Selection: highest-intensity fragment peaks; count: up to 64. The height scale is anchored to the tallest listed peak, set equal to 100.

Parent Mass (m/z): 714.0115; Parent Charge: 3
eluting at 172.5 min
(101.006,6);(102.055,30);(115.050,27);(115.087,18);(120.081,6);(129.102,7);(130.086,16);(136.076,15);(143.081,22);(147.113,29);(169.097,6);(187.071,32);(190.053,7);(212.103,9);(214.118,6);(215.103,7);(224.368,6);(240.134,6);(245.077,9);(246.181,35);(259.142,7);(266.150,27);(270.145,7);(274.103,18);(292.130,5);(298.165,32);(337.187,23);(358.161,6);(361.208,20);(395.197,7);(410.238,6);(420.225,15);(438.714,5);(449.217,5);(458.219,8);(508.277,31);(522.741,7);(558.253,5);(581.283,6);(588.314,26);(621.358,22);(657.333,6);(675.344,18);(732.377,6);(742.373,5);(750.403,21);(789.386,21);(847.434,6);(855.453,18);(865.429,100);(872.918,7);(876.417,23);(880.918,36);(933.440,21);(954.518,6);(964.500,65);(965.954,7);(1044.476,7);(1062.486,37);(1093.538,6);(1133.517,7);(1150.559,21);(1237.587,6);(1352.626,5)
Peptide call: [Carbamyl]-APPAPGPASGGSGEVDELFDVK, 0.99
PTMs: carbamylation on the N-terminus
Calculated monoisotopic mass: 2139.0120 Da
Mass error: +0.3 ppm
Bond coverage: 15 of 21
Species: Homo sapiens
Ion assignments: imm E = 102.055, b1 = 115.050, imm F = 120.081, y1-H2O = 129.102, y1-NH3 = 130.086, y1 = 147.113, internal PA = 169.097, internal GE = 187.071, b2 = 212.103, internal VD = 215.103, internal DE = 245.077, y2 = 246.181, internal PPA = 266.150, internal SGE = 274.103, internal DEL = 358.161, y3 = 361.208, internal PPAPG = 420.225, y4 = 508.277, y5 = 621.358, y6 = 750.403, b9 = 789.386, y7 = 865.429, y18 2+ = 880.918, y8 = 964.500, y9 = 1093.538, y10 = 1150.559, y11 = 1237.587

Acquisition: Derived from Homo sapiens. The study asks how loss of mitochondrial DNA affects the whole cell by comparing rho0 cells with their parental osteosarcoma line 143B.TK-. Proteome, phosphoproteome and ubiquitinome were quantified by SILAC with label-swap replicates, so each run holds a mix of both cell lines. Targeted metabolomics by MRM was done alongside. The sample: material: cells; strain: 143B.TK- and its rho0 derivative (mixed); method: SILAC labelling, Q Exactive; silac mix: rho0 cells versus parental 143B.TK- cells. Peptides were generated by digestion with trypsin. MS2 fragmentation method: HCD.